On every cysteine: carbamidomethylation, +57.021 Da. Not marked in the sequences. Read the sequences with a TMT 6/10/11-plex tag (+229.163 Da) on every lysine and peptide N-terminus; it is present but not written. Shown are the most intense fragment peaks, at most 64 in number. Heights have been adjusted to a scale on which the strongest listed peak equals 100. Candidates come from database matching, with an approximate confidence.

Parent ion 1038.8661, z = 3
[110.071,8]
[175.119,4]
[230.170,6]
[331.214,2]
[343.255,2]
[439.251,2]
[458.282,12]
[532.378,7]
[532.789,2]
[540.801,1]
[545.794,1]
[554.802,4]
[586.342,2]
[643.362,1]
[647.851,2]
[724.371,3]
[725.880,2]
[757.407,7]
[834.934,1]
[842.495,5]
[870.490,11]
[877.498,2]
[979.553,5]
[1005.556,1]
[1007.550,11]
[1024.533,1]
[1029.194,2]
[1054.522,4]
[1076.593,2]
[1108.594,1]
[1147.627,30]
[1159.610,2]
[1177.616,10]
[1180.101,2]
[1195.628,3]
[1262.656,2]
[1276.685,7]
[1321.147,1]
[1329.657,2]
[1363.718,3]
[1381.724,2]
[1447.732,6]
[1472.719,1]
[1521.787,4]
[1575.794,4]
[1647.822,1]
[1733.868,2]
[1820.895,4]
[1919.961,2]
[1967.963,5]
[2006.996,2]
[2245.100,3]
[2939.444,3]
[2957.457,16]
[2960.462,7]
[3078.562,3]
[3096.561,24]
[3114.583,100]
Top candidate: LDQGNLHTSVSSAQGQDAAQSEEKR
Confidence: 99%
Mods: only the fixed ones; Precursor error: +0.7 ppm; Protein: Cornulin (CRNN, Q9UBG3); Protein positions: 455-479; Taxon: Homo sapiens; Neutral mass: 3113.576 Da; Order not shown by the fragments: S12-A13, G15-Q16, S21-E22
Annotation:
175.119,y1
532.378,y2
331.214,y3++
877.498,y5
439.251,y5++
1005.556,y6
1076.593,y7
1147.627,y8
1262.656,y9
1447.732,y11
724.371,y11++
1575.794,y12
1733.868,y14
1820.895,y15
1919.961,y16
2006.996,y17
1054.522,y18++
2245.100,y19
343.255,b1
458.282,b2
586.342,b3
643.362,b4
757.407,b5
870.490,b6
1007.550,b7
1108.594,b8
554.802,b8++
1195.628,b9
647.851,b10++
1381.724,b11
1967.963,b17
545.794,b8-H2O++
1177.616,b9-H2O
1276.685,b10-H2O
1363.718,b11-H2O
725.880,b12-H2O++
1521.787,b13-H2O
842.495,a6
979.553,a7
3114.583,parent
110.071,immonium H
230.170,whole tag

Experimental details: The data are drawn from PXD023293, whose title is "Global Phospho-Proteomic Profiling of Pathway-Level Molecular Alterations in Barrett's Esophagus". Organism(s): Homo sapiens. Digestion protease: trypsin. Spectra were acquired on Q Exactive HF-X. Charge deconvolution was applied to those fragments whose charge was readable.